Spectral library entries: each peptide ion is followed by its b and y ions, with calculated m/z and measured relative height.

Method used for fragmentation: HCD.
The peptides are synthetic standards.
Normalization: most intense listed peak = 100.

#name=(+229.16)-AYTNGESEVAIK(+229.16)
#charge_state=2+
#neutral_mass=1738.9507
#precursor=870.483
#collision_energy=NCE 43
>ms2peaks
m/z: 301.207; RelativeIntensity: 100; ann: b1
m/z: 376.276; RelativeIntensity: 84; ann: y1
m/z: 464.271; RelativeIntensity: 52; ann: b2
m/z: 489.360; RelativeIntensity: 33; ann: y2
m/z: 560.397; RelativeIntensity: 38; ann: y3
m/z: 565.318; RelativeIntensity: 23; ann: b3
m/z: 659.465; RelativeIntensity: 13; ann: y4
m/z: 679.361; RelativeIntensity: 19; ann: b4
m/z: 736.383; RelativeIntensity: 15; ann: b5
m/z: 788.508; RelativeIntensity: 2; ann: y5
m/z: 865.425; RelativeIntensity: 22; ann: b6
m/z: 875.540; RelativeIntensity: 8; ann: y6
m/z: 952.457; RelativeIntensity: 14; ann: b7
m/z: 1061.604; RelativeIntensity: 2; ann: y8
m/z: 1081.500; RelativeIntensity: 30; ann: b8
m/z: 1175.647; RelativeIntensity: 2; ann: y9
m/z: 1180.568; RelativeIntensity: 11; ann: b9
m/z: 1251.605; RelativeIntensity: 8; ann: b10
m/z: 1364.690; RelativeIntensity: 2; ann: b11

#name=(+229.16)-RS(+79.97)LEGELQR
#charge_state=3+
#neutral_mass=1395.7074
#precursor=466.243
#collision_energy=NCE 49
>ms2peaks
m/z: 175.119; RelativeIntensity: 100; ann: y1
m/z: 193.639; RelativeIntensity: 83; ann: b1++
m/z: 277.138; RelativeIntensity: 18; ann: b2++
m/z: 303.178; RelativeIntensity: 25; ann: y2
m/z: 366.188; RelativeIntensity: 1; ann: y6++
m/z: 386.271; RelativeIntensity: 10; ann: b1
m/z: 398.202; RelativeIntensity: 4; ann: b4++
m/z: 416.262; RelativeIntensity: 44; ann: y3
m/z: 426.713; RelativeIntensity: 3; ann: b5++
m/z: 491.234; RelativeIntensity: 3; ann: b6++
m/z: 545.304; RelativeIntensity: 7; ann: y4
m/z: 602.326; RelativeIntensity: 35; ann: y5
m/z: 731.368; RelativeIntensity: 14; ann: y6
m/z: 844.452; RelativeIntensity: 4; ann: y7

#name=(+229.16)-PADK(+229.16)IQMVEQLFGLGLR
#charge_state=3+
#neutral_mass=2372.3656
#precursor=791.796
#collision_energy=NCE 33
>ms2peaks
m/z: 175.119; RelativeIntensity: 49; ann: y1
m/z: 288.203; RelativeIntensity: 3; ann: y2
m/z: 345.224; RelativeIntensity: 13; ann: y3
m/z: 398.260; RelativeIntensity: 12; ann: b2
m/z: 435.776; RelativeIntensity: 32; ann: b4++
m/z: 458.309; RelativeIntensity: 5; ann: y4
m/z: 492.318; RelativeIntensity: 39; ann: b5++
m/z: 513.287; RelativeIntensity: 95; ann: b3
m/z: 515.330; RelativeIntensity: 21; ann: y5
m/z: 556.347; RelativeIntensity: 87; ann: b6++
m/z: 621.868; RelativeIntensity: 76; ann: b7++
m/z: 662.398; RelativeIntensity: 35; ann: y6
m/z: 671.402; RelativeIntensity: 54; ann: b8++
m/z: 735.923; RelativeIntensity: 59; ann: b9++
m/z: 775.482; RelativeIntensity: 27; ann: y7
m/z: 799.952; RelativeIntensity: 82; ann: b10++
m/z: 856.495; RelativeIntensity: 46; ann: b11++
m/z: 870.545; RelativeIntensity: 4; ann: b4
m/z: 903.541; RelativeIntensity: 39; ann: y8
m/z: 930.029; RelativeIntensity: 16; ann: b12++
m/z: 931.050; RelativeIntensity: 100; ann: y14++
m/z: 958.539; RelativeIntensity: 34; ann: b13++
m/z: 983.629; RelativeIntensity: 8; ann: b5
m/z: 988.564; RelativeIntensity: 12; ann: y15++
m/z: 1015.081; RelativeIntensity: 10; ann: b14++
m/z: 1024.082; RelativeIntensity: 9; ann: y16++
m/z: 1032.584; RelativeIntensity: 57; ann: y9
m/z: 1043.592; RelativeIntensity: 11; ann: b15++
m/z: 1100.134; RelativeIntensity: 36; ann: b16++
m/z: 1131.652; RelativeIntensity: 41; ann: y10
m/z: 1242.728; RelativeIntensity: 4; ann: b7
m/z: 1262.693; RelativeIntensity: 34; ann: y11
m/z: 1341.797; RelativeIntensity: 3; ann: b8
m/z: 1390.751; RelativeIntensity: 27; ann: y12
m/z: 1470.839; RelativeIntensity: 4; ann: b9
m/z: 1503.835; RelativeIntensity: 13; ann: y13

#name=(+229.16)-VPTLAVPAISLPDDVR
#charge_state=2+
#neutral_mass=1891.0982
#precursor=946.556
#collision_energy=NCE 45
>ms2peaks
m/z: 175.119; RelativeIntensity: 38; ann: y1
m/z: 274.187; RelativeIntensity: 100; ann: y2
m/z: 329.239; RelativeIntensity: 46; ann: b1
m/z: 389.214; RelativeIntensity: 13; ann: y3
m/z: 426.291; RelativeIntensity: 2; ann: b2
m/z: 527.339; RelativeIntensity: 8; ann: b3
m/z: 601.294; RelativeIntensity: 5; ann: y5
m/z: 640.423; RelativeIntensity: 9; ann: b4
m/z: 711.460; RelativeIntensity: 11; ann: b5
m/z: 714.378; RelativeIntensity: 1; ann: y6
m/z: 801.410; RelativeIntensity: 2; ann: y7
m/z: 810.529; RelativeIntensity: 3; ann: b6
m/z: 1082.584; RelativeIntensity: 4; ann: y10

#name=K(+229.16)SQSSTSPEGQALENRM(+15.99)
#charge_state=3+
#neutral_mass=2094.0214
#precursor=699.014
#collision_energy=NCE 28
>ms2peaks
m/z: 166.053; RelativeIntensity: 11; ann: y1
m/z: 330.698; RelativeIntensity: 11; ann: b4++
m/z: 374.214; RelativeIntensity: 5; ann: b5++
m/z: 436.197; RelativeIntensity: 14; ann: y3
m/z: 445.297; RelativeIntensity: 8; ann: b2
m/z: 468.253; RelativeIntensity: 7; ann: b7++
m/z: 565.240; RelativeIntensity: 26; ann: y4
m/z: 573.356; RelativeIntensity: 11; ann: b3
m/z: 580.772; RelativeIntensity: 100; ann: y10++
m/z: 609.812; RelativeIntensity: 7; ann: b10++
m/z: 624.288; RelativeIntensity: 24; ann: y11++
m/z: 660.388; RelativeIntensity: 14; ann: b4
m/z: 678.324; RelativeIntensity: 36; ann: y5
m/z: 709.360; RelativeIntensity: 23; ann: b12++
m/z: 747.420; RelativeIntensity: 14; ann: b5
m/z: 749.361; RelativeIntensity: 20; ann: y6
m/z: 765.902; RelativeIntensity: 8; ann: b13++
m/z: 830.423; RelativeIntensity: 5; ann: b14++
m/z: 848.468; RelativeIntensity: 20; ann: b6
m/z: 877.420; RelativeIntensity: 9; ann: y7
m/z: 934.441; RelativeIntensity: 22; ann: y8
m/z: 935.500; RelativeIntensity: 49; ann: b7
m/z: 1063.484; RelativeIntensity: 6; ann: y9
m/z: 1160.536; RelativeIntensity: 54; ann: y10
m/z: 1247.568; RelativeIntensity: 9; ann: y11

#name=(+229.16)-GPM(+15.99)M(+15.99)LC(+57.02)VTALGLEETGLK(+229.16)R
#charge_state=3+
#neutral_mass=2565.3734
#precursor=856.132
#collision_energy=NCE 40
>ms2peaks
m/z: 175.119; RelativeIntensity: 40; ann: y1
m/z: 266.692; RelativeIntensity: 3; ann: y2++
m/z: 287.192; RelativeIntensity: 39; ann: b1
m/z: 323.234; RelativeIntensity: 2; ann: y3++
m/z: 351.745; RelativeIntensity: 5; ann: y4++
m/z: 384.244; RelativeIntensity: 4; ann: b2
m/z: 402.269; RelativeIntensity: 34; ann: y5++
m/z: 466.790; RelativeIntensity: 26; ann: y6++
m/z: 531.280; RelativeIntensity: 21; ann: b3
m/z: 532.377; RelativeIntensity: 5; ann: y2
m/z: 587.853; RelativeIntensity: 8; ann: y8++
m/z: 616.364; RelativeIntensity: 21; ann: y9++
m/z: 672.906; RelativeIntensity: 17; ann: y10++
m/z: 678.315; RelativeIntensity: 19; ann: b4
m/z: 708.425; RelativeIntensity: 27; ann: y11++
m/z: 758.948; RelativeIntensity: 18; ann: y12++
m/z: 791.399; RelativeIntensity: 22; ann: b5
m/z: 803.530; RelativeIntensity: 31; ann: y5
m/z: 808.483; RelativeIntensity: 17; ann: y13++
m/z: 888.498; RelativeIntensity: 19; ann: y14++
m/z: 932.573; RelativeIntensity: 33; ann: y6
m/z: 945.040; RelativeIntensity: 8; ann: y15++
m/z: 951.430; RelativeIntensity: 7; ann: b6
m/z: 1061.615; RelativeIntensity: 39; ann: y7
m/z: 1174.699; RelativeIntensity: 24; ann: y8
m/z: 1231.721; RelativeIntensity: 100; ann: y9
m/z: 1344.805; RelativeIntensity: 35; ann: y10
m/z: 1415.842; RelativeIntensity: 27; ann: y11
m/z: 1516.890; RelativeIntensity: 32; ann: y12
m/z: 1615.958; RelativeIntensity: 11; ann: y13
m/z: 1775.989; RelativeIntensity: 5; ann: y14